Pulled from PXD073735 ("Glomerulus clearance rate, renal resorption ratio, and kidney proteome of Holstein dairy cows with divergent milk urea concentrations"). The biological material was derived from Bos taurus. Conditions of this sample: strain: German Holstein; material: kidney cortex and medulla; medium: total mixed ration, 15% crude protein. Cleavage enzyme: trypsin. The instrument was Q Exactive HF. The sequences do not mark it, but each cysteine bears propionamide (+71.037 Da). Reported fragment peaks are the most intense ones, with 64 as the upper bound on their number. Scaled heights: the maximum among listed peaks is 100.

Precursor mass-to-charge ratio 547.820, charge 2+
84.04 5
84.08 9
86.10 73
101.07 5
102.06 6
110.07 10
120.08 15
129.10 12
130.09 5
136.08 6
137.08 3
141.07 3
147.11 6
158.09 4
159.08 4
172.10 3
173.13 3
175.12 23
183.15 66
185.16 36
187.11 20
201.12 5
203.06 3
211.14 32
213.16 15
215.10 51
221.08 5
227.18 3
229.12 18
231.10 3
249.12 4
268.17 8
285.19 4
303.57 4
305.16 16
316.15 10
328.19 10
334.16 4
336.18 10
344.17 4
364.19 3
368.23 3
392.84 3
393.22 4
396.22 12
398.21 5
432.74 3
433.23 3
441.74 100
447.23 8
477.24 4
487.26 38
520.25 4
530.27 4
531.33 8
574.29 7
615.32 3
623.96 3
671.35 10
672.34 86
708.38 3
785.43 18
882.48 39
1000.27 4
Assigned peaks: 175.12 is y1 +R, 487.26 is y4 +PSQ, 615.32 is y5 +Q, 672.34 is y6 +G, 785.43 is y7 +I, 393.22 is y7 2+, 882.48 is y8 +P, 441.74 is y8 2+, 213.16 is b2 +IV, 158.09 is y1-NH3, 432.74 is y8-H2O 2+, 433.23 is y8-NH3 2+, 185.16 is a2, 183.15 is internal-PI-CO, 211.14 is internal-PI, 268.17 is internal-PIG, 396.22 is internal-PIGQ, 84.04 is imm. Q-NH3, 86.10 is imm. L/I, 101.07 is imm. Q
Likeliest peptide: IVPIGQPSQR
Confidence: secure, 99%
Formula: C48H83N15O14; Organism: Bos taurus